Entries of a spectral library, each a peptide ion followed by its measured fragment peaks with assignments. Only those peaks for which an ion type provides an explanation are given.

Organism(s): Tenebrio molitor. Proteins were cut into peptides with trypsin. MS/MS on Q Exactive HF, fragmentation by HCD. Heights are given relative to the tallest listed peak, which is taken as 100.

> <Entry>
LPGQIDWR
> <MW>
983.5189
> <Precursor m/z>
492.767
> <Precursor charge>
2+
m/z (Th)|rel_int|annotation
127.087|4.70|internal PG-28
155.081|12.45|internal PG
158.092|4.44|y1-17
159.091|6.64|Imm-W
175.119|20.19|y1
183.149|14.01|a2
186.087|4.64|internal GQ
211.144|7.21|b2
283.140|20.70|internal PGQ
344.172|3.01|y2-17
350.182|3.32|y5-18^2+
361.198|100.00|y2
368.230|5.10|a4
396.225|6.21|b4
427.711|5.28|y7-17^2+
436.224|43.80|y7^2+
476.224|13.48|y3
511.251|20.04|internal PGQID
589.309|15.75|y4
624.335|3.12|b6
700.341|3.47|y5-17
717.368|13.95|y5
774.389|72.07|y6
871.441|24.63|y7
Conf.: 99%